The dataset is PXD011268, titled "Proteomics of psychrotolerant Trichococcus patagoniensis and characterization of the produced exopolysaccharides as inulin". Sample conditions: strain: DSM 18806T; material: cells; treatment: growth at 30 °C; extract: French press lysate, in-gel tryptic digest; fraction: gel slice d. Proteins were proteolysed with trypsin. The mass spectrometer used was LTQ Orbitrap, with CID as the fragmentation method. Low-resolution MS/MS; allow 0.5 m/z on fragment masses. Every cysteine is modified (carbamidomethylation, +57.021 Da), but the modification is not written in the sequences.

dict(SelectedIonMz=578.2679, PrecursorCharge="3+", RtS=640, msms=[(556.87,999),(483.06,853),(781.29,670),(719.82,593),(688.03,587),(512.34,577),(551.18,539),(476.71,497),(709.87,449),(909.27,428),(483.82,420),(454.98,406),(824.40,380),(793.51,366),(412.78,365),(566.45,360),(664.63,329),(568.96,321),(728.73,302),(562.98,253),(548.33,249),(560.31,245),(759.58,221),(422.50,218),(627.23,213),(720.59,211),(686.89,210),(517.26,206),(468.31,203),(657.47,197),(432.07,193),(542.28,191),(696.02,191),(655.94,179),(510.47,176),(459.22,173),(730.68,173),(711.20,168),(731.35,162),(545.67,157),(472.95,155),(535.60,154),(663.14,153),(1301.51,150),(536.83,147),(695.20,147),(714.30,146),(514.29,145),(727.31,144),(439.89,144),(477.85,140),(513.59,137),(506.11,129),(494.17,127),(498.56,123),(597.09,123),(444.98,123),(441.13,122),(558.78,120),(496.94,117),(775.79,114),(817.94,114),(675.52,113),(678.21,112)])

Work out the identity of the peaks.
m/z 562.98: y5
m/z 781.29: y7
m/z 909.27: y9
m/z 454.98: y9++
m/z 664.63: y12++
m/z 728.73: y13++
m/z 696.02: b5
m/z 824.40: b6
m/z 412.78: b6++
m/z 476.71: b8++
m/z 512.34: b9++
m/z 686.89: b12++
m/z 432.07: b7-H2O++
m/z 627.23: b11-H2O++
m/z 727.31: b13-H2O++
m/z 793.51: y14++ or b14++

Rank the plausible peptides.
* M[+15.9949]EQKYQGAAM[+15.9949]TTVDK: 99%

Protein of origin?
Formate/nitrite transporter FocA (FNT family) (C8U37_101174, A0A2T5IR80), residues 1 to 15.

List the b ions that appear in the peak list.
b5, b6, b8, b9 and b12.

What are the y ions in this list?
y5, y7, y9, y12 and y13.